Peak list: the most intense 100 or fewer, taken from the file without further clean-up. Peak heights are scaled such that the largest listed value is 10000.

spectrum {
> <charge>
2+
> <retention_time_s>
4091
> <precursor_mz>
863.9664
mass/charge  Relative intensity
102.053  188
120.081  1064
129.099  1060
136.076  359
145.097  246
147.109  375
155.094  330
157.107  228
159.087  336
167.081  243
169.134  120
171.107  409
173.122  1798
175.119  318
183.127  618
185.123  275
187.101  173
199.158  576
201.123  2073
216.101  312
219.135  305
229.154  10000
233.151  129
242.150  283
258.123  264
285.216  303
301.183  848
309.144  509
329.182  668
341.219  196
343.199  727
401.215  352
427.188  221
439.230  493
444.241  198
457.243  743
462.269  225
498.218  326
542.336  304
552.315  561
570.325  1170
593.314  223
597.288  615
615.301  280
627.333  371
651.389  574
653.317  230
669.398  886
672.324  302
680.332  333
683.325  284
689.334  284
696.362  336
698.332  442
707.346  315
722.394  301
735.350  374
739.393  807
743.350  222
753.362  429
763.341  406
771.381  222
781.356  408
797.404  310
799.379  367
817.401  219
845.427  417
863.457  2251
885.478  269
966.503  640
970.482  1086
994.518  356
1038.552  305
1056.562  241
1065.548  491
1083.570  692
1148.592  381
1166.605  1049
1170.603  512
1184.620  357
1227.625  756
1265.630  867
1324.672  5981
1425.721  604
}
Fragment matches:
| m/z | ion |
|---|---|
| 229.154 | y2 |
| 343.199 | y3 |
| 444.241 | y4 |
| 329.182 | b4 |
| 457.243 | b5 |
| 570.325 | b6 |
| 669.398 | b7 |
| 970.482 | b10 |
| 1083.570 | b11 |
| 1184.620 | b12 |
| 627.333 | y6-NH3 |
| 439.230 | b5-H2O |
| 552.315 | b6-H2O |
| 651.389 | b7-H2O |
| 1065.548 | b11-H2O |
| 1166.605 | b12-H2O |
| 145.097 | a2 |
| 341.219 | VQI internal |
Possible identities:
1) TAGVQIVADDLTVTNPL (0.99)
Modified residues: none | Bonds covered: 10 of 16 | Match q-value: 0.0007 | Neutral mass: 1725.918 Da | Peptide ends: one end was not made by the enzyme | Residues the ladder does not order: T1-V4, A8-D10, P16-L17

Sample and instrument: enzyme=trypsin.